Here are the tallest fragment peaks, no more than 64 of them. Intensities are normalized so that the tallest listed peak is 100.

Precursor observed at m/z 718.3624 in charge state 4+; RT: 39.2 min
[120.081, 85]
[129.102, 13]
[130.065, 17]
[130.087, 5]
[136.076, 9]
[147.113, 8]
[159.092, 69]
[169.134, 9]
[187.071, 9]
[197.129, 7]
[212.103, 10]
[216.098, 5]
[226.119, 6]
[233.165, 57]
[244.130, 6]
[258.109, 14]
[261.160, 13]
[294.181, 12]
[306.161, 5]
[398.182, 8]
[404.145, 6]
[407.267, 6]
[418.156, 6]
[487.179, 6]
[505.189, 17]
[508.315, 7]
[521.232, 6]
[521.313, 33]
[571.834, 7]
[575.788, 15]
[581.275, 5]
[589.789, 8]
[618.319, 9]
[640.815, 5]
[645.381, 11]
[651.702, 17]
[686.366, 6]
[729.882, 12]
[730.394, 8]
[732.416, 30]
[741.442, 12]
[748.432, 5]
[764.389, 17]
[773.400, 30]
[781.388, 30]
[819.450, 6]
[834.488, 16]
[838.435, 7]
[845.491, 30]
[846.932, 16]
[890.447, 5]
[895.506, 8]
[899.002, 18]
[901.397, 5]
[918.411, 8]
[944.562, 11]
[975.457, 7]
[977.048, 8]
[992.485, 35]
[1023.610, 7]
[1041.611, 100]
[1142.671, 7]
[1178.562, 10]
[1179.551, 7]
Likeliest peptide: FIDKNYPNWFSSDNTPVLSHTLFK
Reliability: very strong
Calculated monoisotopic mass: 2869.4075 Da
Error: +4.5 ppm
Matched intensity: 74%
Bond coverage: 17 of 23
Species: Cellulophaga lytica
Measured neutral mass: 2869.420 Da
Residues the ladder does not order: F1-I2, D3-N5, P7-N8, D13-N14, L18-S19
Fragment assignments:
| m/z | ion |
|---|---|
| 120.081 | F immonium |
| 129.102 | y1-H2O |
| 130.087 | y1-NH3 |
| 136.076 | Y immonium |
| 147.113 | y1 |
| 159.092 | W immonium |
| 169.134 | PV-CO internal |
| 197.129 | PV internal |
| 212.103 | PN internal |
| 216.098 | NT internal |
| 233.165 | a2 |
| 244.130 | b4-NH3++ |
| 261.160 | b2 |
| 294.181 | y2 |
| 398.182 | PNW internal |
| 404.145 | SSDN internal |
| 407.267 | y3 |
| 418.156 | SDNT internal |
| 508.315 | y4 |
| 521.313 | y9++ |
| 571.834 | y10++ |
| 581.275 | b9-NH3++ |
| 589.789 | b9++ |
| 618.319 | b5 |
| 645.381 | y5 |
| 686.366 | y12++ |
| 729.882 | y13++ |
| 764.389 | y14-H2O++ |
| 773.400 | y14++ |
| 781.388 | b6 |
| 845.491 | y7 |
| 846.932 | y15++ |
| 944.562 | y8 |
| 975.457 | b8-NH3 |
| 992.485 | b8 |
| 1023.610 | y9-H2O |
| 1041.611 | y9 |
| 1142.671 | y10 |
| 1178.562 | b9 |

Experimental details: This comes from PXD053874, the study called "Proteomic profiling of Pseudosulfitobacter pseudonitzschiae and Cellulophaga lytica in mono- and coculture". The study's record names Cellulophaga lytica and Pseudosulfitobacter pseudonitzschiae. Conditions of this sample: material: cells from agar colonies; medium: RMAR agar (1.2% agar). Enzyme used for proteolysis: trypsin. The measurements used Orbitrap Exploris 480 as the mass spectrometer and HCD for fragmentation.